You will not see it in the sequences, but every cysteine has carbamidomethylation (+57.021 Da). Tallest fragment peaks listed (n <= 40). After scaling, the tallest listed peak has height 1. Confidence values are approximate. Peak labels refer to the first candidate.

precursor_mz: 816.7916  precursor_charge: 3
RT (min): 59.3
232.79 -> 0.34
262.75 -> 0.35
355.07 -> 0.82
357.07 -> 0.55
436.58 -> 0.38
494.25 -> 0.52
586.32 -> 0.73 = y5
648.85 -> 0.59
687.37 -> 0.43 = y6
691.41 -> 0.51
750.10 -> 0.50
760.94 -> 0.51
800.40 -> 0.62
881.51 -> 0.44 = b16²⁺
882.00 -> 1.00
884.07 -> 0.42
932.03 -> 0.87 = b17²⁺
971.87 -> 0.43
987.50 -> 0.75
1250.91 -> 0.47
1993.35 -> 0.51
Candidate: KLPDVLNVDEVLALLETPDLNK
Reliability: 60%

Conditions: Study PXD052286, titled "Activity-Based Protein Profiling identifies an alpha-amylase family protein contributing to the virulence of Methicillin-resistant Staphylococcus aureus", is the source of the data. The material is from Staphylococcus aureus. Activity-based protein profiling was used to find active retaining glycosidases in methicillin-resistant Staphylococcus aureus as possible drug targets. Live USA300 JE2 cells were labelled with a cocktail of three biotinylated glycosidase probes or with DMSO vehicle, in three biological replicates, and the probe-bound proteins were enriched on streptavidin and identified by LC-MS/MS. Candidate enzymes were then tested by CRISPRi silencing for growth, biofilm formation and virulence. Experimental condition: strain: USA300 JE2; material: cells; medium: tryptic soy agar with 100 mM MgCl2; time: 24 h growth; extract: streptavidin enrichment of probe-labelled proteins. The digesting enzyme was trypsin. Instrument: LTQ Orbitrap, CID.